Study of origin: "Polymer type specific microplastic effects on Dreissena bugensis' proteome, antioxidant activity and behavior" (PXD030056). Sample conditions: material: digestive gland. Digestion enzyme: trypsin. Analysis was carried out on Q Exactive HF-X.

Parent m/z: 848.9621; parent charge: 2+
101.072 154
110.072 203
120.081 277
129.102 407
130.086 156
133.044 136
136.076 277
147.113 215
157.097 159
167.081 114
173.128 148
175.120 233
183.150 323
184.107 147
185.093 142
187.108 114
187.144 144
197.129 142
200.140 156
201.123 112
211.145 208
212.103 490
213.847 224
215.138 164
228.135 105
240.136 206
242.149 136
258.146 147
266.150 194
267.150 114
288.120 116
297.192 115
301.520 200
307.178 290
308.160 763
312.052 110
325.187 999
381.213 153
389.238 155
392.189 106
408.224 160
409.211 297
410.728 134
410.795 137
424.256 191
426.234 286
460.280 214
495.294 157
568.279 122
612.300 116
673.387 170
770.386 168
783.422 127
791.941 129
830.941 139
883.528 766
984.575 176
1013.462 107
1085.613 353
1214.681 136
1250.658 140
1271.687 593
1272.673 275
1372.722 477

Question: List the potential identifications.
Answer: NPLTGETTPINVALEK (0.99)

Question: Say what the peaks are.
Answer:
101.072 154 ?
110.072 203 ?
120.081 277 ?
129.102 407 y1-H2O
130.086 156 y1-NH3
133.044 136 ?
136.076 277 ?
147.113 215 y1
157.097 159 ?
167.081 114 ?
173.128 148 ?
175.120 233 ?
183.150 323 internal PL-CO
184.107 147 a2
185.093 142 ?
187.108 114 ?
187.144 144 internal LT-CO
197.129 142 internal LT-H2O
200.140 156 internal IN-CO
201.123 112 ?
211.145 208 internal PL
212.103 490 b2
213.847 224 ?
215.138 164 internal LT
228.135 105 internal IN
240.136 206 ?
242.149 136 ?
258.146 147 y2-H2O
266.150 194 ?
267.150 114 ?
288.120 116 internal TGE
297.192 115 a3
301.520 200 ?
307.178 290 b3-H2O
308.160 763 b3-NH3
312.052 110 ?
325.187 999 b3
381.213 153 ?
389.238 155 y3
392.189 106 ?
408.224 160 b4-H2O
409.211 297 b4-NH3
410.728 134 ?
410.795 137 ?
424.256 191 internal PINV
426.234 286 b4
460.280 214 y4
495.294 157 internal PINVA
568.279 122 ?
612.300 116 b6
673.387 170 y6
770.386 168 ?
783.422 127 y15-NH3++
791.941 129 y15++
830.941 139 ?
883.528 766 y8
984.575 176 y9
1013.462 107 ?
1085.613 353 y10
1214.681 136 y11
1250.658 140 ?
1271.687 593 y12
1272.673 275 ?
1372.722 477 y13